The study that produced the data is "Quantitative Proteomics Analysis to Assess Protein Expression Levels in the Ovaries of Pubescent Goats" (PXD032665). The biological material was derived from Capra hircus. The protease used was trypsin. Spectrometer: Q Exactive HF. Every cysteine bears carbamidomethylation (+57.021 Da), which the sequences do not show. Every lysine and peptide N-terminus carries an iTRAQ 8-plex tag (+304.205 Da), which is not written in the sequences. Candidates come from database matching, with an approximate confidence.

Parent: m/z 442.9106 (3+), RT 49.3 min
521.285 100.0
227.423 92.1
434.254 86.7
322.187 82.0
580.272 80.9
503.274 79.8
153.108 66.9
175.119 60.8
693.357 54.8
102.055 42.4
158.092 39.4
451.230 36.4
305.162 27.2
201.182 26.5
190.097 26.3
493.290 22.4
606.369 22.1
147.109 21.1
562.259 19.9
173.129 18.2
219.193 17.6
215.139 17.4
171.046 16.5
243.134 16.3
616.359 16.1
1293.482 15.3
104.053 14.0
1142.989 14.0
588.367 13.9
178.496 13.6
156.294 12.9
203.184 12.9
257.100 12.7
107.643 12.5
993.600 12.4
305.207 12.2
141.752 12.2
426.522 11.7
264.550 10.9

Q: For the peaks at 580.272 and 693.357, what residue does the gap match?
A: Observed 113.085, residue mass 113.084, matched to leucine or isoleucine (L/I).

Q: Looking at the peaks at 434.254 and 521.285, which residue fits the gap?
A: The difference is 87.031, which corresponds to serine (S), residue mass 87.032.

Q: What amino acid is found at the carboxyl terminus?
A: Arginine (R)

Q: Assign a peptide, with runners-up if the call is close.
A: {"ESLLEEFR": "99%"}

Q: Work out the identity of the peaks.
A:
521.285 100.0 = b2
227.423 92.1 = n/a
434.254 86.7 = b1
322.187 82.0 = y2
580.272 80.9 = y4
503.274 79.8 = b2-H2O
153.108 66.9 = n/a
175.119 60.8 = y1
693.357 54.8 = y5
102.055 42.4 = immonium E
158.092 39.4 = y1-NH3
451.230 36.4 = y3
305.162 27.2 = y2-NH3
201.182 26.5 = n/a
190.097 26.3 = n/a
493.290 22.4 = a2
606.369 22.1 = a3
147.109 21.1 = n/a
562.259 19.9 = y4-H2O
173.129 18.2 = n/a
219.193 17.6 = n/a
215.139 17.4 = int(LE-CO)
171.046 16.5 = n/a
243.134 16.3 = int(LE)
616.359 16.1 = b3-H2O
1293.482 15.3 = n/a
104.053 14.0 = n/a
1142.989 14.0 = n/a
588.367 13.9 = n/a
178.496 13.6 = n/a
156.294 12.9 = n/a
203.184 12.9 = n/a
257.100 12.7 = n/a
107.643 12.5 = n/a
993.600 12.4 = n/a
305.207 12.2 = n/a
141.752 12.2 = n/a
426.522 11.7 = n/a
264.550 10.9 = n/a

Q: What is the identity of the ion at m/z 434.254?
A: Peak at m/z 434.254, assigned b1: the first residue (E), charge 1+.

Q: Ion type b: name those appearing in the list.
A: b1 and b2.